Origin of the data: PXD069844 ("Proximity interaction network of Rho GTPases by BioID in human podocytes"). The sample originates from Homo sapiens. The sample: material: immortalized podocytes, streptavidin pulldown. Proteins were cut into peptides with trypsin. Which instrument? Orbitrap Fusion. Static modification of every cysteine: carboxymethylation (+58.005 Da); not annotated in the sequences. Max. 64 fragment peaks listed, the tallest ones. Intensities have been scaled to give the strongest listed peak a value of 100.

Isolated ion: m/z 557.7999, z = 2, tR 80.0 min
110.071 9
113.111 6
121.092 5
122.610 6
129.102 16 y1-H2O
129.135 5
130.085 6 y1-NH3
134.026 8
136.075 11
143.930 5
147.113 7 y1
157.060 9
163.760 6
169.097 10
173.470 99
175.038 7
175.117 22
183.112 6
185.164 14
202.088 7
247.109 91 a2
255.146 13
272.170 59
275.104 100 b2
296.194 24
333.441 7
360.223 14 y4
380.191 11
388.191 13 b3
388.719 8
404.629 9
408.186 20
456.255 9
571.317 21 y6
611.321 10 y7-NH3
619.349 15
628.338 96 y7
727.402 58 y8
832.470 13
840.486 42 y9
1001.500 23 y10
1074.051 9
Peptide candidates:
1. ICIVGPNGVGK [99%]
Chemical formula: C48H83N13O15S; Calculated mass: 1113.5852 Da; Mass error: +0.0 ppm; Neutral mass: 1113.585 Da; Order not fixed by the main ion series: P6-N7, G8-G10